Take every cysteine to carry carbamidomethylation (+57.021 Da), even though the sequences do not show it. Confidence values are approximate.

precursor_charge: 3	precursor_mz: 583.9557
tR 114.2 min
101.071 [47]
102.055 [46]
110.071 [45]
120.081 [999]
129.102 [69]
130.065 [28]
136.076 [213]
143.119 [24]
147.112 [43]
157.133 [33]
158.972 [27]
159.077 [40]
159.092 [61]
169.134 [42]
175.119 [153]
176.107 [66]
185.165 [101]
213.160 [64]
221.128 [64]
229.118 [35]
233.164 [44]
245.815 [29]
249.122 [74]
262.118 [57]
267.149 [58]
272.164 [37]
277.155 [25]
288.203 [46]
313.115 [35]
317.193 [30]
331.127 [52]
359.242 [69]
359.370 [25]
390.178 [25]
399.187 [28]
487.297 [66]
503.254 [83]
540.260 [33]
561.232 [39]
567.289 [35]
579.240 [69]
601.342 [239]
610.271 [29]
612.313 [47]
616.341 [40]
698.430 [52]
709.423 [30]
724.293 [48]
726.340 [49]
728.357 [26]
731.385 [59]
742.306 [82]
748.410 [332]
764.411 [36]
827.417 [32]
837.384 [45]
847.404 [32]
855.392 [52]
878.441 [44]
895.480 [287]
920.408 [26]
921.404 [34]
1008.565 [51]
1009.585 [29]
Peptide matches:
1. FTGGTDYLFFNQAIR	99%
Precursor mass error: -4.0 ppm | Cleavages seen: 10 of 14 | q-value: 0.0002 | Residues whose order the peaks leave open: F1-T2, G3-D6
Matched peaks:
101.071 [47] = Q immonium
102.055 [46] = unassigned
110.071 [45] = unassigned
120.081 [999] = F immonium
129.102 [69] = unassigned
130.065 [28] = unassigned
136.076 [213] = Y immonium
143.119 [24] = unassigned
147.112 [43] = unassigned
157.133 [33] = unassigned
158.972 [27] = unassigned
159.077 [40] = internal-TG
159.092 [61] = unassigned
169.134 [42] = unassigned
175.119 [153] = y_1
176.107 [66] = unassigned
185.165 [101] = unassigned
213.160 [64] = unassigned
221.128 [64] = a_2
229.118 [35] = unassigned
233.164 [44] = unassigned
245.815 [29] = unassigned
249.122 [74] = b_2
262.118 [57] = internal-FN
267.149 [58] = unassigned
272.164 [37] = unassigned
277.155 [25] = internal-YL
288.203 [46] = y_2
313.115 [35] = unassigned
317.193 [30] = unassigned
331.127 [52] = internal-GGTD
359.242 [69] = y_3
359.370 [25] = unassigned
390.178 [25] = internal-FNQ
399.187 [28] = unassigned
487.297 [66] = y_4
503.254 [83] = unassigned
540.260 [33] = unassigned
561.232 [39] = b_6-H2O
567.289 [35] = unassigned
579.240 [69] = b_6
601.342 [239] = y_5
610.271 [29] = unassigned
612.313 [47] = unassigned
616.341 [40] = unassigned
698.430 [52] = unassigned
709.423 [30] = unassigned
724.293 [48] = b_7-H2O
726.340 [49] = unassigned
728.357 [26] = unassigned
731.385 [59] = y_6-NH3
742.306 [82] = b_7
748.410 [332] = y_6
764.411 [36] = unassigned
827.417 [32] = unassigned
837.384 [45] = b_8-H2O
847.404 [32] = unassigned
855.392 [52] = b_8
878.441 [44] = unassigned
895.480 [287] = y_7
920.408 [26] = unassigned
921.404 [34] = unassigned
1008.565 [51] = y_8
1009.585 [29] = unassigned

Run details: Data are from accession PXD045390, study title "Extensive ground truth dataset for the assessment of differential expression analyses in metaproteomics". For digestion, trypsin was used. The peptide ions were fragmented by HCD; the mass spectrometer was Orbitrap Exploris 480.